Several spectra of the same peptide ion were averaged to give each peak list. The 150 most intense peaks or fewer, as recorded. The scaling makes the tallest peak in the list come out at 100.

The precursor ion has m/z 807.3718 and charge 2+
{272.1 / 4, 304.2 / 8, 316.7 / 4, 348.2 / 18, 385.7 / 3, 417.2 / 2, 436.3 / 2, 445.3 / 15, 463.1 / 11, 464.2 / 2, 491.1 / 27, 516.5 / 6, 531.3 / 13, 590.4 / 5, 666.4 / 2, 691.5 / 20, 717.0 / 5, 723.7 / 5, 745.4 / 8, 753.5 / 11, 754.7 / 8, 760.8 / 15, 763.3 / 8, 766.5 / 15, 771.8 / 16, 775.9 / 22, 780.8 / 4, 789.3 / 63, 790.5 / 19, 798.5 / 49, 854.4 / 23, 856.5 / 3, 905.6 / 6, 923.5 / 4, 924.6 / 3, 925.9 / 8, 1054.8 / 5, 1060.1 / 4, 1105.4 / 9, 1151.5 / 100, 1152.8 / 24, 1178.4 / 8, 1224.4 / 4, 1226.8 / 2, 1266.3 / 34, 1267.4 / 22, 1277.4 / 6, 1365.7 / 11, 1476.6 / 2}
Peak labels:
* 491.1 = y5
* 590.4 = y6 +V
* 691.5 = y7 +T
* 854.4 = y8 +Y
* 1151.5 = y11 +PEA
* 1266.3 = y12 +D
* 1365.7 = y13 +V
* 348.2 = b3 +M[Oxidation]TV
* 463.1 = b4 +D
* 923.5 = b8
* 1224.4 = b11 +TVT
* 445.3 = b4-H2O
* 1105.4 = b10-H2O
* 1277.4 = b12-H2O
* 798.5 = prec-H2O^2
* 464.2 = b4 M+1
* 924.6 = b8 M+1
* 1267.4 = y12 M+1
Potential peptides: {"M[Oxidation]TVDPEAYTVTADGK": "high, 99%"}
PTMs: oxidation on M1
Elemental formula: C68H108N16O27S
Share of listed intensity explained: 54%
Backbone bonds with an ion: 8 of 14
From protein: Urease (ure1, O00084)
Location: 802-816

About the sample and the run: Organism(s): Schizosaccharomyces pombe. Fragmented by CID. MS2 resolution: low (0.5 m/z tolerance).